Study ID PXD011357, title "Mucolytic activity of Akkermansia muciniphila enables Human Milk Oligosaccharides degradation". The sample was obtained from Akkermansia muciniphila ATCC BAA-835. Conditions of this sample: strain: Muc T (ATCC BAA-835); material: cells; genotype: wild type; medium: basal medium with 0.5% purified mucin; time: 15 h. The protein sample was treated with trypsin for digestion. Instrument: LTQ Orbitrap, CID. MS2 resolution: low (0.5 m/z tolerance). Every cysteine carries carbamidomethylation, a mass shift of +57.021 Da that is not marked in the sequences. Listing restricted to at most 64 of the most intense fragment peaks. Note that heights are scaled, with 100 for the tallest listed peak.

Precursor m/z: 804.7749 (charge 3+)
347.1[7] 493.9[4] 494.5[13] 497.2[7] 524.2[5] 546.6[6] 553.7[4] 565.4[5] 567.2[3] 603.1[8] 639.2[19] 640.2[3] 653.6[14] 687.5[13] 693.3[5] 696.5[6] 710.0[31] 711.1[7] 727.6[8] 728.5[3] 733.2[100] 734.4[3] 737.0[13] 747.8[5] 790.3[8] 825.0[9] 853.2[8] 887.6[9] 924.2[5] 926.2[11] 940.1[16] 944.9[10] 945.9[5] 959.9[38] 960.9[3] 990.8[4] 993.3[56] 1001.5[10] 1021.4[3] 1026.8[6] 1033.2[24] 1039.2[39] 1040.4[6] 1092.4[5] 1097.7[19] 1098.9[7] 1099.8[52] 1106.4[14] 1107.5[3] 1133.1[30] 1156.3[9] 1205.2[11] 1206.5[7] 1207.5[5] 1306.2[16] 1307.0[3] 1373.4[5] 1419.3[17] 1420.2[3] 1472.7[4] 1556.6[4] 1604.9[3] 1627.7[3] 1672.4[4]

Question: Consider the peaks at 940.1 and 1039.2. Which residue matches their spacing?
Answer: A difference of 99.1 is observed; it matches valine (V), residue mass 99.1.

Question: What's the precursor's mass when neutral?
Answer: By the relation M = (m/z − 1.00728) × 3, M is 2411.303 Da.

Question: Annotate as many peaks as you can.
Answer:
  693.3 y6+
  993.3 y8+
  497.2 y8++
  1106.4 y9+
  553.7 y9++
  1205.2 y10+
  603.1 y10++
  1373.4 y12+
  687.5 y12++
  1472.7 y13+
  737.0 y13++
  887.6 y16++
  944.9 y17++
  1001.5 y18++
  1099.8 y20++
  524.2 b5+
  639.2 b6+
  940.1 b9+
  1039.2 b10+
  653.6 b13++
  710.0 b14++
  959.9 b18++
  1033.2 b19++
  1097.7 b20++
  790.3 y7-NH3+
  1021.4 b10-H2O+
  640.2 b6+ 13C
  1040.4 b10+ 13C
  1107.5 y9+ 13C

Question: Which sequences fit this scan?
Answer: ITPVLDPGFVPAVLWNQAFEAK
Posterior probability: 0.99
Alternative assignments: -

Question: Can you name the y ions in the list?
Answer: y6, y8, y9, y10, y12, y13, y16, y17, y18 and y20.